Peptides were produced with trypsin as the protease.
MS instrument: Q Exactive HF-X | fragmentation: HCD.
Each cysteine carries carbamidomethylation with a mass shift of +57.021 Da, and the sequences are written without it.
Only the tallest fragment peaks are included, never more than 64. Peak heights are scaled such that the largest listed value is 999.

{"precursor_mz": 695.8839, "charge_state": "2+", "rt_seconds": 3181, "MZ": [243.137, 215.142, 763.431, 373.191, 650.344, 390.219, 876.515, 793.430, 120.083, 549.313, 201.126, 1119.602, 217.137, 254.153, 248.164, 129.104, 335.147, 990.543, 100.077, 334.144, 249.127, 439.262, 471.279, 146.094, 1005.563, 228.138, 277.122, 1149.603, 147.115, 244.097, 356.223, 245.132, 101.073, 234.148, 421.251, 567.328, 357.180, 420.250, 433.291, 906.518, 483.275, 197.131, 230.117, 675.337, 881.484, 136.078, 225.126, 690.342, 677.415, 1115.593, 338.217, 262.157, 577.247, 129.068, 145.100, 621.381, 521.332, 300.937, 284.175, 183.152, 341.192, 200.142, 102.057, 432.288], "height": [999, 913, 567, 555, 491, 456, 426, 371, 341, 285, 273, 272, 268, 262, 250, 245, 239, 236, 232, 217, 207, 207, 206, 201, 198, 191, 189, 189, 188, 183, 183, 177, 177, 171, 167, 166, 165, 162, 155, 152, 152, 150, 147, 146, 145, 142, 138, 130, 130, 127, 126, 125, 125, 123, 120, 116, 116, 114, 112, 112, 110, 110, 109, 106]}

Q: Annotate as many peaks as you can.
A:
102.057 → imm E
129.104 → y1-H2O
147.115 → y1
234.148 → y2
254.153 → b3-H2O
420.250 → y4
650.344 → y6
763.431 → y7
876.515 → y8
1005.563 → y9
1119.602 → y10

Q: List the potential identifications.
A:
1) GTLNELITESVSK - 0.99

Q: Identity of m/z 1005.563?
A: The peak at m/z 1005.563 is y9: the last 9 residues (ELITESVSK), charge 1+.

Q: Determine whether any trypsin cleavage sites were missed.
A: None.

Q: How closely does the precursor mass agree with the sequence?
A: m/z calculated: 695.8748. Resulting error: +13.0 ppm.